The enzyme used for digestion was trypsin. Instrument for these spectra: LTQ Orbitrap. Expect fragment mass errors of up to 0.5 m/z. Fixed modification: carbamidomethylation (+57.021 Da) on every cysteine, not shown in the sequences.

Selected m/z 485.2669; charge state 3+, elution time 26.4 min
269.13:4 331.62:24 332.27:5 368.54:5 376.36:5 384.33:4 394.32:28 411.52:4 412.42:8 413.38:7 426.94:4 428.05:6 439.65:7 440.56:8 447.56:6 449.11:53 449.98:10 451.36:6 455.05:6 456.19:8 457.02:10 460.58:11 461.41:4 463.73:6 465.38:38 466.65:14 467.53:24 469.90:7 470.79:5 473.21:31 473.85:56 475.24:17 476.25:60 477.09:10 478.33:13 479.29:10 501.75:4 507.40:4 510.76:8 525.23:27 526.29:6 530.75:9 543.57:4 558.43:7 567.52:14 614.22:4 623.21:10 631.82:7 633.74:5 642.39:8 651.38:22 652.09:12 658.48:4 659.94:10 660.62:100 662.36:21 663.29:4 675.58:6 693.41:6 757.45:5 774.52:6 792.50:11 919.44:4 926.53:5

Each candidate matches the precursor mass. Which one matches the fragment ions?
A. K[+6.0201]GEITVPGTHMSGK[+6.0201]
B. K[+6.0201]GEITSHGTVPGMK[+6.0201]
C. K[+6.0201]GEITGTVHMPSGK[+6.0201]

Answer: C
The matched b and y ions number 10 for A, 8 for B and 16 for C.

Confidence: near certain, 99%
Annotated peaks: y6(2+) at 331.62 | y4-H2O at 376.36 | y4 at 394.32 | b9-H2O(2+) at 456.19 | y9(2+) at 460.58 | b9(2+) at 465.38 | y10(2+) at 510.76 | y5 at 525.23 | y5+i at 526.29 | b10(2+) at 530.75 | y11(2+) at 567.52 | y12(2+) at 631.82 | b13(2+) or y13-H2O(2+) at 651.38 | y13(2+) at 660.62 | y6 at 662.36 | y6+i at 663.29 | b7 at 693.41 | b8 at 792.50 | y9 at 919.44